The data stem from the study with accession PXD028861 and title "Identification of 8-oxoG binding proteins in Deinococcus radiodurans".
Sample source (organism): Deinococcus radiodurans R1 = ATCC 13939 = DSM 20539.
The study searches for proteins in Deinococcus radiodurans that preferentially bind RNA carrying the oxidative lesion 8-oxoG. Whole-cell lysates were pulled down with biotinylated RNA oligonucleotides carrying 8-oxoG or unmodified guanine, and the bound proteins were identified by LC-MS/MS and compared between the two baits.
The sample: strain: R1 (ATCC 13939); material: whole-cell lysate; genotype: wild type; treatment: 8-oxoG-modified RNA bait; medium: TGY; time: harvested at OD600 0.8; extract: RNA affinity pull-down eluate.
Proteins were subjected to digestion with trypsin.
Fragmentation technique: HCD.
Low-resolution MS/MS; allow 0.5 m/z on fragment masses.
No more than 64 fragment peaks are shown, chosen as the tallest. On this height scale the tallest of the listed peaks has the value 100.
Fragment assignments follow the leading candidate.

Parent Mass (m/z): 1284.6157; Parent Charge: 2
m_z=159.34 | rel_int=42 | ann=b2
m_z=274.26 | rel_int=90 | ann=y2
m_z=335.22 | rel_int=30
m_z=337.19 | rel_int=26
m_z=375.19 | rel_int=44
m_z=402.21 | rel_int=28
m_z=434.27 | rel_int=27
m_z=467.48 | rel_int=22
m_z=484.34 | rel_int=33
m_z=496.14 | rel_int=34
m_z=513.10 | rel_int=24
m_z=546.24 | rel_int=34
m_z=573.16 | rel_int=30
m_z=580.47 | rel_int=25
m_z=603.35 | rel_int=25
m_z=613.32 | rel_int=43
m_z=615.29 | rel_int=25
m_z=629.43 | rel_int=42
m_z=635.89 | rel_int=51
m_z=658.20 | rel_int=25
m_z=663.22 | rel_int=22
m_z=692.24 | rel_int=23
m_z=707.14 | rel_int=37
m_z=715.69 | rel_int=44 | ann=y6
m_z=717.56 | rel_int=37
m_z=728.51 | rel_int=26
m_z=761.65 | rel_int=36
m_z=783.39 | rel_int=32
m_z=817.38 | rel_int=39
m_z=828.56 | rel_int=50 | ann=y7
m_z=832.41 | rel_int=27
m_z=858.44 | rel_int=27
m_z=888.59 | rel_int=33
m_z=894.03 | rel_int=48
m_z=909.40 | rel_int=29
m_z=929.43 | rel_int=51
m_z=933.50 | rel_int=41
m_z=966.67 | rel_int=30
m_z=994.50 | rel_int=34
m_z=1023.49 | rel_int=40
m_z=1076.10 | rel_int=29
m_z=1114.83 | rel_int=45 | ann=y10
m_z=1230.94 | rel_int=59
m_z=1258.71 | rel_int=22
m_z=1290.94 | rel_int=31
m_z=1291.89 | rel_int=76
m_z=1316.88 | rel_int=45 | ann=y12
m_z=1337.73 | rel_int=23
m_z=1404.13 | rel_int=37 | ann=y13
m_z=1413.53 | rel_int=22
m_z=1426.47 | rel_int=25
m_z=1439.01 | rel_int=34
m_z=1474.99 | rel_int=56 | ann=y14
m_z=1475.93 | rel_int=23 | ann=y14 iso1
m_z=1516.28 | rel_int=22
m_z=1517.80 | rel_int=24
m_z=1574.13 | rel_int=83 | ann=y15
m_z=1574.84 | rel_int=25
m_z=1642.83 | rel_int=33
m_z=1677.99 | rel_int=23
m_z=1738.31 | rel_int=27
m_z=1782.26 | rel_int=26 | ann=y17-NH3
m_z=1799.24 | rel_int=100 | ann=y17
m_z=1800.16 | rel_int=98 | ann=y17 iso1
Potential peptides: {"SAFSM(ox)TEPQVASSDATNIEAQIVR": "strong"}
Modifications: oxidation on M5; Formula: C107H174N30O41S; Monoisotopic mass: 2567.2173 Da; Intensity explained: 31%; Backbone bonds with an ion: 10 of 23; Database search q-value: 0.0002; Protein match: Acyl-CoA dehydrogenase, putative (DR_A0196, Q9RYW0); Position in protein: 137-160; Neutral mass: 2567.217 Da; Residues the ladder does not order: S1-A2, F3-E7, P8-Q9, S13-D14, A15-N17, E19-I22, V23-R24